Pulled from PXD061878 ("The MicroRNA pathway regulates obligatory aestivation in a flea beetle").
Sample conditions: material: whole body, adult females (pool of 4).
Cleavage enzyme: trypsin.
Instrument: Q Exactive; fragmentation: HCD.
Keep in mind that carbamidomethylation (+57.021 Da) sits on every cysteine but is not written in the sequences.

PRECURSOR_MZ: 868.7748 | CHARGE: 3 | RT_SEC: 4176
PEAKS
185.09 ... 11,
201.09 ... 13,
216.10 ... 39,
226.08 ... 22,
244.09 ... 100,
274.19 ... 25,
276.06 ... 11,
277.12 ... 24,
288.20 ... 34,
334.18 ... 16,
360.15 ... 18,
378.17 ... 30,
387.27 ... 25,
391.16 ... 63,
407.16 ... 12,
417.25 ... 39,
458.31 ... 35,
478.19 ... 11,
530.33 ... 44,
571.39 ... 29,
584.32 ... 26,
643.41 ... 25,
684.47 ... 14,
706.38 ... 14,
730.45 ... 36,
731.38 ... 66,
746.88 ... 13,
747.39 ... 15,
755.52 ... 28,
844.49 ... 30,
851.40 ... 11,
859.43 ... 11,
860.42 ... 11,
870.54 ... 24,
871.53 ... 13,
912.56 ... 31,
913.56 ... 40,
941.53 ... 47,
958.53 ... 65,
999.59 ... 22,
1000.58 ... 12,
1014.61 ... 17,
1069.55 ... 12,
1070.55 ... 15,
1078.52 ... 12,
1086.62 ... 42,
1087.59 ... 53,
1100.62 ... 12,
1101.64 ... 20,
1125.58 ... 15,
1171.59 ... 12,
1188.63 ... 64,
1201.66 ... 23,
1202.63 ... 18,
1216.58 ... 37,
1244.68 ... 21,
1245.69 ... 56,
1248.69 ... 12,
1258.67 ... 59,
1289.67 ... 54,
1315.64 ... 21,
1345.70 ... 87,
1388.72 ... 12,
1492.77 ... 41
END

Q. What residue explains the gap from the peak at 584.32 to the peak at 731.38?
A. Taking the difference yields 147.06, in agreement with phenylalanine (F), residue mass 147.07.

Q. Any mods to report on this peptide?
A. Yes, this peptide has deamidation on N9.

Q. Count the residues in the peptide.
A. The peptide has 22 residues.

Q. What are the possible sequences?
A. AVYLHFPIN(deam)CVTTENNSIIEIR (0.98)

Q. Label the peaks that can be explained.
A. y2 (288.20), b3 (334.18), y3 (417.25), y4 (530.33), b5 (584.32), y5 (643.41), y6 (730.45), b6 (731.38), y7 (844.49), b8 (941.53), y8 (958.53), y9-H2O (1069.55), y9-NH3 (1070.55), y10-NH3 (1171.59), y10 (1188.63), b10 (1216.58), y11 (1289.67), b11 (1315.64)

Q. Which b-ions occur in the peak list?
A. b3, b5, b6, b8, b10 and b11.

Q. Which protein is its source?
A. Large ribosomal subunit protein uL6 (PSYICH_LOCUS4786, A0A9P0CHS1), residues 92 to 113.

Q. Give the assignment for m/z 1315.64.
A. It is b11 at m/z 1315.64: the first 11 residues (AVYLHFPINCV), charge 1+.